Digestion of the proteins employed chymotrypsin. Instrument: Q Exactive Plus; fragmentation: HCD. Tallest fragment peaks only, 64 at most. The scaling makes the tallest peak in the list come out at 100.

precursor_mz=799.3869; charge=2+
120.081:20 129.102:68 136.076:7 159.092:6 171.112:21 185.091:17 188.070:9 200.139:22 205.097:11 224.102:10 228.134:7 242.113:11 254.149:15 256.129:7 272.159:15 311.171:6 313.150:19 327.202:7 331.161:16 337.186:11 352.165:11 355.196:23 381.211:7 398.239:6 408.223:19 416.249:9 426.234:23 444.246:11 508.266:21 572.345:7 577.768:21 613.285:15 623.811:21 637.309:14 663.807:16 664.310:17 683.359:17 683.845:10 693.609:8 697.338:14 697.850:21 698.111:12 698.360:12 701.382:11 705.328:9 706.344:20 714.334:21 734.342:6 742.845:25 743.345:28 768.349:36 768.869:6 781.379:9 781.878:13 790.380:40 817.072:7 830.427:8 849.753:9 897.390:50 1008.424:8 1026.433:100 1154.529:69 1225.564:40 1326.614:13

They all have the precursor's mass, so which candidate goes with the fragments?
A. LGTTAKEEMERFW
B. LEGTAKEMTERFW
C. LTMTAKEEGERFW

It is A, LGTTAKEEMERFW. The number of matched b and y ions is 23 for A, 7 for B and 7 for C.

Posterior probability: 99%
Fragment ions: 1026.433 y7 | 1154.529 y8 | 897.390 y6 | 790.380 p-18^2+ | 1225.564 y9 | 768.349 y5 | 743.345 y12^2+ isotope | 742.845 y12^2+ | 426.234 b5-18 | 355.196 b4-18 | 200.139 internal AK | 508.266 y3 | 171.112 b2 | 714.334 y11^2+ | 623.811 b11^2+ | 577.768 y8^2+ | 120.081 immonium F | 664.310 y10^2+ isotope | 331.161 internal GTTA | 663.807 y10^2+ | 613.285 y9^2+ | 272.159 b3 | 254.149 b3-18 | 697.338 b12^2+ | 637.309 y4 | 1326.614 y10 | 352.165 y2 | 444.246 b5 | 205.097 y1 | 701.382 b7 | 416.249 a5 | 705.328 y11-18^2+ | 1008.424 y7-18 | 830.427 b8 | 572.345 b6 | 159.092 immonium W